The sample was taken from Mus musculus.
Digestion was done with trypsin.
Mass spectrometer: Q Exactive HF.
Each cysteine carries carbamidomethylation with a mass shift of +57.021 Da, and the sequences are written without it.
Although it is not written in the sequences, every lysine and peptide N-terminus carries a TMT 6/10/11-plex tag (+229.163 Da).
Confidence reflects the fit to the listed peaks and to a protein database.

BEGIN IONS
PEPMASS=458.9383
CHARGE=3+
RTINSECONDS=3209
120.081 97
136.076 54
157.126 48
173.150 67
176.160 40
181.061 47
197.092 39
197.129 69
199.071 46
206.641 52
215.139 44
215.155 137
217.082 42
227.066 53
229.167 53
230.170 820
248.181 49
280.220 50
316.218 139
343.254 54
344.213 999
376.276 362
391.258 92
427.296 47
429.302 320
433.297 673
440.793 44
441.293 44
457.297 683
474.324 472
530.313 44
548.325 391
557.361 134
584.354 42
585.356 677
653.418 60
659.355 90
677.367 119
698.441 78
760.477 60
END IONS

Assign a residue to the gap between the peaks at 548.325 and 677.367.
The difference is 129.042, which corresponds to glutamate (E), residue mass 129.043.

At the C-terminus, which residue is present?
K = lysine.

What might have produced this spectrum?
NIQLEDGK, probability 0.99

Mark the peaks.
- 376.276: y1
- 433.297: y2
- 548.325: y3
- 677.367: y4
- 344.213: b1
- 457.297: b2
- 585.356: b3
- 698.441: b4
- 530.313: y3-H2O
- 659.355: y4-H2O
- 316.218: a1
- 429.302: a2
- 557.361: a3
- 230.170: tag ion

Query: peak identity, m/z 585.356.
The ion b3 gives the peak at m/z 585.356; it corresponds to the first 3 residues (NIQ), charge 1+.

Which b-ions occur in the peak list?
b1, b2, b3 and b4.